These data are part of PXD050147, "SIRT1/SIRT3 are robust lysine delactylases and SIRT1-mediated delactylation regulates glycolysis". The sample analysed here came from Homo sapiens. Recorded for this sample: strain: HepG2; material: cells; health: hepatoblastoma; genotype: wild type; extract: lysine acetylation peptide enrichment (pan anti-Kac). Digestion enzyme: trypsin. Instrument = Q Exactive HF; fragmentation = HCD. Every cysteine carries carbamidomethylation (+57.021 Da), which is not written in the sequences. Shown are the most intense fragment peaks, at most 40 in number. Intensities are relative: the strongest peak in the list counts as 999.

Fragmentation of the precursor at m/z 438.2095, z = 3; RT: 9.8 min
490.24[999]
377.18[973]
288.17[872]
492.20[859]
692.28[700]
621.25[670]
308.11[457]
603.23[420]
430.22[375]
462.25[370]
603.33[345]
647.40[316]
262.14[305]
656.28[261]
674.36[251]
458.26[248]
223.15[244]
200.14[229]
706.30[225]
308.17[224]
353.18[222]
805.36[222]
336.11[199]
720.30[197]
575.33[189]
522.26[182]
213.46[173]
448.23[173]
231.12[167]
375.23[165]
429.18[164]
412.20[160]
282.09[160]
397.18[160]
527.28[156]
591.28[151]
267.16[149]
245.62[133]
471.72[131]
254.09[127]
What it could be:
1. EAK[Acetyl]HIAEDSDR (99%)
Mods: acetylation on K3; Chemical formula: C53H85N17O22; Bond coverage: 6 of 10; Organism: Homo sapiens; Measured neutral mass: 1311.607 Da
Ions assigned:
490.24 b4-H2O
377.18 y3
492.20 y4
692.28 y6
621.25 y5
603.23 y5-H2O
603.33 b5-H2O
674.36 b6-H2O
308.17 int. K[Acetyl]H
353.18 b3-H2O
805.36 y7
245.62 b4-H2O^2
471.72 y8^2